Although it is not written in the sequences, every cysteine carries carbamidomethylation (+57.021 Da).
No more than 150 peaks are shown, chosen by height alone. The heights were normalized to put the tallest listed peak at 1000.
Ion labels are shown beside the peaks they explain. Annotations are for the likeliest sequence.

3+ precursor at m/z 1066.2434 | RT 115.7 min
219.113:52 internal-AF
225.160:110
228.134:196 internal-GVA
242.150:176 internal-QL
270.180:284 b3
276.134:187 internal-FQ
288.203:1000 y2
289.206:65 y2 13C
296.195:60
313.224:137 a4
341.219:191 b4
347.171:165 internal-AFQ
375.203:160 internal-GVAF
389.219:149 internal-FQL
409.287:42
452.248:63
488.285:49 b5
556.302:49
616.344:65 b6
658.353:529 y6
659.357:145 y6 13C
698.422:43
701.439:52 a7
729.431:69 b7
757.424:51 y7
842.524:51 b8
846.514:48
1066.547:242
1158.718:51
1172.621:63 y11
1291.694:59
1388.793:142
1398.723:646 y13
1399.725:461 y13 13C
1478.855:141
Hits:
#1 IGVAFQLLDDVIDLSAKPEETGKVPGTDLR (prob. 90%)
Calculated monoisotopic mass: 3195.7027 Da
Precursor mass error: +1.8 ppm
Intensity explained: 82%
Bonds covered: 11 of 29
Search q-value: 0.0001
Order not fixed by the main ion series: I1-V3, D9-K17, P18-E19, E20-K23, P25-D28, L29-R30

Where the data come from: The biological material was derived from Microbacterium sp. Conditions of this sample: strain: HG3. The peptides result from digestion with trypsin. The data come from Q Exactive HF.